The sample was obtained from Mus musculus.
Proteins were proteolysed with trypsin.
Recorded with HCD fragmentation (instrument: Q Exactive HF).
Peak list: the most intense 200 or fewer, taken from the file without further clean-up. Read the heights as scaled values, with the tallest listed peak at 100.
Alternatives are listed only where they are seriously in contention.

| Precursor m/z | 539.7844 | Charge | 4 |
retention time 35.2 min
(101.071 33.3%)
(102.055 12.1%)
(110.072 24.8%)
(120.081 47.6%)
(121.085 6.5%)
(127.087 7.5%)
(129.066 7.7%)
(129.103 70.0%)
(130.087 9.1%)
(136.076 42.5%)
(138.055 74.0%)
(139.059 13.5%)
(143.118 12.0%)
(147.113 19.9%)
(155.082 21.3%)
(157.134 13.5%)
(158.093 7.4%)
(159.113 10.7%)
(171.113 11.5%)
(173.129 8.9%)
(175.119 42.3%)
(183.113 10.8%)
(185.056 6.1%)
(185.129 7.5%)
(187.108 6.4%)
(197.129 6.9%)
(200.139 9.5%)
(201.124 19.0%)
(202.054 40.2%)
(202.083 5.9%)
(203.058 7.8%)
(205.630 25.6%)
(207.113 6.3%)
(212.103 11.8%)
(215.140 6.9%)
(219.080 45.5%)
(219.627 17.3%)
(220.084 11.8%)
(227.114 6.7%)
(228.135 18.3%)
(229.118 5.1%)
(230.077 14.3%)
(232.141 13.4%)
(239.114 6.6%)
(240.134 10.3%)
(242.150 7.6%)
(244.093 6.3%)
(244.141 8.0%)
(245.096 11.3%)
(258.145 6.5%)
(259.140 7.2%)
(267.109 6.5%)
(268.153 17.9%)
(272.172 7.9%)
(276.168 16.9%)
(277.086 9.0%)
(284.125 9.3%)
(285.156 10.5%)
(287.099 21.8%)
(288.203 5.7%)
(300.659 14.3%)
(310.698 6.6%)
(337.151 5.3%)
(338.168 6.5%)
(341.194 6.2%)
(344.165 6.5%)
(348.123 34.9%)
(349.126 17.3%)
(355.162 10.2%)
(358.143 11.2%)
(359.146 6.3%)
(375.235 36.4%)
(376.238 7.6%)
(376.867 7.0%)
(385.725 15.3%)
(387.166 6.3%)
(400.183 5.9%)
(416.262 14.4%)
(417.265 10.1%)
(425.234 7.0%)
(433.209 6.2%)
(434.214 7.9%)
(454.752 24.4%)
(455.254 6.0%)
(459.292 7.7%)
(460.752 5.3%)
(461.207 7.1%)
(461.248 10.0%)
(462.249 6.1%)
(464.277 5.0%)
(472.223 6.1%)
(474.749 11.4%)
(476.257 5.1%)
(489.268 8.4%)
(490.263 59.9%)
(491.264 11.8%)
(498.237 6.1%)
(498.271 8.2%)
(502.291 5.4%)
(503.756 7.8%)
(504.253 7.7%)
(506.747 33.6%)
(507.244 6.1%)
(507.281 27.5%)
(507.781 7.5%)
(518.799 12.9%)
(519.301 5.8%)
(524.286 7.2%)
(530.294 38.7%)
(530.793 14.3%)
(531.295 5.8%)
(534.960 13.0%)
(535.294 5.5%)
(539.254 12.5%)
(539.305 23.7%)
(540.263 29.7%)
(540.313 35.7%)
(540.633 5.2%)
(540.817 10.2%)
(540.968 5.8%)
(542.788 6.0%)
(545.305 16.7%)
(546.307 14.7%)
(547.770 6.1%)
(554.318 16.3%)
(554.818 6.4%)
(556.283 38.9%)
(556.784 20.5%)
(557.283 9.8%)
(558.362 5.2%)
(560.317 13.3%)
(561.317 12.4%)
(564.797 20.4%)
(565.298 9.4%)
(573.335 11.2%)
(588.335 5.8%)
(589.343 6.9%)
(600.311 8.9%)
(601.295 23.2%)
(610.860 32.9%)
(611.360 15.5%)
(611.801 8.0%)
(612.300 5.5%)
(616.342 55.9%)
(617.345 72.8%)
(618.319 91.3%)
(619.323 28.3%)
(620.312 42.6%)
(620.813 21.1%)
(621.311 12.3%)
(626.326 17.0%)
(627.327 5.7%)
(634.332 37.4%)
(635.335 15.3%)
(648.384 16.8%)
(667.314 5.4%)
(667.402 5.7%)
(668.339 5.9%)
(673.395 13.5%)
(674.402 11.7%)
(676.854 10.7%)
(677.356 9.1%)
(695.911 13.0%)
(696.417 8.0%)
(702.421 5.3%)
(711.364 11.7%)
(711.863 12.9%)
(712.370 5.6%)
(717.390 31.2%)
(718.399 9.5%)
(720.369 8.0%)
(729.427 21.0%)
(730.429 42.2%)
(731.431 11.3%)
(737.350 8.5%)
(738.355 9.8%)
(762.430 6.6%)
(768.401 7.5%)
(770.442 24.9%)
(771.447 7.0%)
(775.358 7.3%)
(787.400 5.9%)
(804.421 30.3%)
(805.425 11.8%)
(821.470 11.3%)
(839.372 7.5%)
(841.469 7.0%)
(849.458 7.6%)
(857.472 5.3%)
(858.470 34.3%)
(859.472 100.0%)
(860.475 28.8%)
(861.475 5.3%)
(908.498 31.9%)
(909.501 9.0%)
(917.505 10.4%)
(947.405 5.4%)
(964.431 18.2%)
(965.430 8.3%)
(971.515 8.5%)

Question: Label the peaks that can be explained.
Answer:
ion	m/z
y1 +R	175.119
y2 +T	276.168
y3 +V	375.235
y4 +D	490.263
y5 +Q	618.319
y6 +V	717.390
y7 +S	804.421
y8 +L	917.505
b7	768.401
b9^2 +PM[+15.9949]	506.747
b9^3	338.168
b10^2 +V	556.283
b11^2 +Q	620.312
b12^2 +L	676.854
b13^2 +S	720.369
y1-NH3	158.093
y2-NH3	259.140
y5-H2O	600.311
y5-NH3	601.295
y5-H2O^2	300.659
y7-NH3	787.400
b4-H2O^2	205.630
b9-NH3^2	498.237
b10-NH3^2	547.770
b11-NH3^2	611.801
b12-NH3^2	668.339
b13-H2O^2	711.364
b13-NH3^2	711.863
a3	272.172
internal-PM[+15.9949]V	344.165
internal-PM[+15.9949]VQ	472.223
imm(Q)	101.071
imm(E)	102.055
y3 M+1	376.238
y4 M+1	491.264
b9^2 M+1	507.244
b10^2 M+1	556.784
b10^2 M+2	557.283
b11-NH3^2 M+1	612.300
y5 M+1	619.323
b11^2 M+1	620.813
b11^2 M+2	621.311
b12^2 M+1	677.356
b13-NH3^2 M+1	712.370
y6 M+1	718.399
y7 M+1	805.425

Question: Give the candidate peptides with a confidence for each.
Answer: KGNKEPNPM[+15.9949]VQLSVQDVTR
How sure: very strong
Probable co-eluting peptide: AM[+15.9949]EIAEALGR (2+, m/z 538.78): b2 219.080, y2 232.141, b3 348.123, y4 416.262, b4 461.207, y5 545.305, y6 616.342, y7 729.427, y8 858.470